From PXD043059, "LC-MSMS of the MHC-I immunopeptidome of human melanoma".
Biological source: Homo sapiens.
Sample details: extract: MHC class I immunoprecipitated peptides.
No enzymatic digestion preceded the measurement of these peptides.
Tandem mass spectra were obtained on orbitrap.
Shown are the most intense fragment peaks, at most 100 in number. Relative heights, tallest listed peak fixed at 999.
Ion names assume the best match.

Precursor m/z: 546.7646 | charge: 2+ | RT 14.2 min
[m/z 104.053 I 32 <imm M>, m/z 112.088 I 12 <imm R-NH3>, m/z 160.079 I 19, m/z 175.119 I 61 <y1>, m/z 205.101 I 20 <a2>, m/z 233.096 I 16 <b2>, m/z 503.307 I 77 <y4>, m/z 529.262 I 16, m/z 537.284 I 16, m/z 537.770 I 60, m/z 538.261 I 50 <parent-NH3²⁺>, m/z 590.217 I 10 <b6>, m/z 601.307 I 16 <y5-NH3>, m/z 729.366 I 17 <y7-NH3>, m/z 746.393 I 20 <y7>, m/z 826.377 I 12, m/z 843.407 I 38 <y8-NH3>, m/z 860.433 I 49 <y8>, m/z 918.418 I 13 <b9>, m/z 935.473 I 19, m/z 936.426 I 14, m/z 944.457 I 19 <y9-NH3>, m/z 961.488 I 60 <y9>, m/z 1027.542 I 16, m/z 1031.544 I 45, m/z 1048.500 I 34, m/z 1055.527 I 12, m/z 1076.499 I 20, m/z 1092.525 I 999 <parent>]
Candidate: MTNGADTARR, probability 0.99
Molecular formula: C41H73N17O16S | Precursor mass error: +0.4 ppm | Intensity explained: 84% | Bond coverage: 5 of 9 | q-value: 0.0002 | Source protein: Serine/threonine-protein phosphatase 6 regulatory ankyrin repeat subunit C (ANKRD52, Q8NB46) | Protein's organism: Homo sapiens | Residues whose order the peaks leave open: G4-D6, T7-R9